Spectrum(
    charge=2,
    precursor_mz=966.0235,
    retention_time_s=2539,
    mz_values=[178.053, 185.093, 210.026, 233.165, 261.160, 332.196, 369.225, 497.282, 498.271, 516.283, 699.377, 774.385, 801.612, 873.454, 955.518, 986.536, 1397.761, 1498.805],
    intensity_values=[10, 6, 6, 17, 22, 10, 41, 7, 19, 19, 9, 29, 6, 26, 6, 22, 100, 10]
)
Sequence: FLATTPNSLLVSW[Trp->Kynurenin]QPPR [90%]
Modifications: oxidation to kynurenine on W13; Elemental formula: C89H139N23O25; Precursor error: +0.6 ppm; Explained intensity: 86%; Bonds covered: 9 of 16; Protein match: Fibronectin (FN1, P02751); Species: Homo sapiens; Precursor neutral mass: 1930.032 Da; Order taken from the database: F1-L2, P6-L9, S12-W13, P15-R17
Peak labels: a2 (233.165) | b2 (261.160) | b3 (332.196) | y3 (369.225) | y4 (497.282) | b5-H2O (516.283) | y12++ (699.377) | y6 (774.385) | y7 (873.454) | y8 (986.536) | y12 (1397.761) | y13 (1498.805)

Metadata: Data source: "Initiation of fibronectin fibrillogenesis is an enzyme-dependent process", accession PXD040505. Sample source (organism): Homo sapiens. For digestion, trypsin was used. Spectra were acquired by HCD fragmentation.